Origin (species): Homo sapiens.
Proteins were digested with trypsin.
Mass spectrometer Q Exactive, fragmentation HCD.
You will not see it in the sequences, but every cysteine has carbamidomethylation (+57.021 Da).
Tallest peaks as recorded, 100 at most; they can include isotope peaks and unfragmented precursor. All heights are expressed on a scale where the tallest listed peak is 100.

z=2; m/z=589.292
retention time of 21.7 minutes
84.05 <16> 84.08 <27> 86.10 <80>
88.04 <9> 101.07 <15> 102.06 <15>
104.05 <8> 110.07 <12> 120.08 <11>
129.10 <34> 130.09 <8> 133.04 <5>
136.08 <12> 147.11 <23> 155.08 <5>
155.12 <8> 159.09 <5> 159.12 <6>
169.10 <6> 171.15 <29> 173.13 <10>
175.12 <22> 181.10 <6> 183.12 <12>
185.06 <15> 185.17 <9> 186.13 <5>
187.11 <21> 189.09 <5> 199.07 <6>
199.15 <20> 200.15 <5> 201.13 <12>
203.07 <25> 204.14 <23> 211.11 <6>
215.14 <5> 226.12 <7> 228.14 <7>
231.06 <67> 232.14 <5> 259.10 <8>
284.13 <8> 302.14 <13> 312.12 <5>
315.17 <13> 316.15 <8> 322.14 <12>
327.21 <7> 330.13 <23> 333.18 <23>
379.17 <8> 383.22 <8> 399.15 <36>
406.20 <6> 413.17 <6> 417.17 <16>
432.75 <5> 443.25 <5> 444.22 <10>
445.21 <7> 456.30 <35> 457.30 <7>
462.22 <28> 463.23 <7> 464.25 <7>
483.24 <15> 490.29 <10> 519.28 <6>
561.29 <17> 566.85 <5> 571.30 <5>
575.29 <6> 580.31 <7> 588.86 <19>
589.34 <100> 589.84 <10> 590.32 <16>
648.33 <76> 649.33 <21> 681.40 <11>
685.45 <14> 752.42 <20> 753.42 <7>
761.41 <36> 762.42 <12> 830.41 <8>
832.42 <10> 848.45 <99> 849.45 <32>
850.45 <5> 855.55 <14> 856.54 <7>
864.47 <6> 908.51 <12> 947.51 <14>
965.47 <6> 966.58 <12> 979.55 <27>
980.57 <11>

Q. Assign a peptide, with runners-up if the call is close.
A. DDVSISVEEGK (99%)

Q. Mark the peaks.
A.
147.11 y1
204.14 y2
333.18 y3
462.22 y4
561.29 y5
648.33 y6
761.41 y7
848.45 y8
947.51 y9
231.06 b2
330.13 b3
417.17 b4
129.10 y1-H2O
130.09 y1-NH3
186.13 y2-H2O
187.11 y2-NH3
315.17 y3-H2O
316.15 y3-NH3
399.15 b4-H2O
88.04 a1
203.07 a2
302.14 a3
173.13 internal SI-CO
183.12 internal SI-H2O
201.13 internal SI
259.10 internal EE
84.05 imm(E-H2O)
84.08 imm(K-NH3)
86.10 imm(L/I)
102.06 imm(E)
649.33 y6 isotope
762.42 y7 isotope
849.45 y8 isotope

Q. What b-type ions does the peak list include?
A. b2, b3 and b4.

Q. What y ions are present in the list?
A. y1, y2, y3, y4, y5, y6, y7, y8 and y9.